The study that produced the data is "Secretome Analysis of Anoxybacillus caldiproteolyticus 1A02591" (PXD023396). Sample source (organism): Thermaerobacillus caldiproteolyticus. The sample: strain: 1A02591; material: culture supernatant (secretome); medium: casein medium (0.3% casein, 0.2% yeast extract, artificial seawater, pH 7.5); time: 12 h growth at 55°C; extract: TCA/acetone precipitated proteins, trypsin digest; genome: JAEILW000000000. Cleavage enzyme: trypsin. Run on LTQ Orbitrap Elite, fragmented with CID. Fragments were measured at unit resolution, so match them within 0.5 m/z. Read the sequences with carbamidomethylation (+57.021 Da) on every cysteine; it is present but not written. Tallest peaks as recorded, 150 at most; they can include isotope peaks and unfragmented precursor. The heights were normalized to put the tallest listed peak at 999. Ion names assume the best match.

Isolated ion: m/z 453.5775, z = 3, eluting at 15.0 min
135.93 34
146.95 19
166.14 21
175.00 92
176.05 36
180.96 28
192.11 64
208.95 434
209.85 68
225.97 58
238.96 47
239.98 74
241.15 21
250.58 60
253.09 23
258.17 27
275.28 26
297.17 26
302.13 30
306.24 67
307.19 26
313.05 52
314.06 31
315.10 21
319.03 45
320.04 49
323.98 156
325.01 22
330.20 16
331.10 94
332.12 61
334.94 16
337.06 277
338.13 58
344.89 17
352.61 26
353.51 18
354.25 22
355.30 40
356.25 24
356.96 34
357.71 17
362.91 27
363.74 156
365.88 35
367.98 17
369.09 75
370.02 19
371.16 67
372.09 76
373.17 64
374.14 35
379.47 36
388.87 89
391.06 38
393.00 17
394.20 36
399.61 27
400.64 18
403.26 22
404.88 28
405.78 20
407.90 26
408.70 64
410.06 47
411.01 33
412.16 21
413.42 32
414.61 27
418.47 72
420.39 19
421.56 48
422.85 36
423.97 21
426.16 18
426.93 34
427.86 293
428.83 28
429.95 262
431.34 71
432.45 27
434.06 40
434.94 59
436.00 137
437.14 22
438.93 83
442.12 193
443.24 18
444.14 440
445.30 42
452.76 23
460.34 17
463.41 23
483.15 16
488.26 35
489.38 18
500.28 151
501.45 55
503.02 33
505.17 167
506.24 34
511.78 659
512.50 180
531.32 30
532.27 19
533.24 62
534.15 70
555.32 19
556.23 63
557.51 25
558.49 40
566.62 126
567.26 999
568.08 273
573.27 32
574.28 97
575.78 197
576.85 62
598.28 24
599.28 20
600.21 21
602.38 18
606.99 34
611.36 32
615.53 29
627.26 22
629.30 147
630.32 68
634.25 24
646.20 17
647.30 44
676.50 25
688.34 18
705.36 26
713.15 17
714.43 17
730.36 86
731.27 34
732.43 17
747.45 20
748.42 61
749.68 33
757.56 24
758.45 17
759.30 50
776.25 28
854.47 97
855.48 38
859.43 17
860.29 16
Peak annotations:
403.26 y3
500.28 y4
629.30 y5
854.47 y7
427.86 y7^2+
511.78 y9^2+
575.78 y10^2+
208.95 b2
337.06 b3
434.06 b4
505.17 b5
730.36 b7
429.95 y11^3+ or b8^2+
567.26 y10-H2O^2+ or y10-NH3^2+
501.45 y4 M+1
506.24 b5 M+1
630.32 y5 M+1
731.27 b7 M+1
855.48 y7 M+1
Proposed peptide: AHQPAPQEPQKK
Conf.: 99%
Modifications: none
Calculated mass: 1357.7102 Da
Precursor error: +0.3 ppm
Intensity explained: 40%
Cleavages seen: 7 of 11
From protein: Translation initiation factor IF-2 (infB, A0A7V9Z4N4)
Residues: 129-140
Residues the ladder does not order: A1-H2, P6-Q7, Q10-K12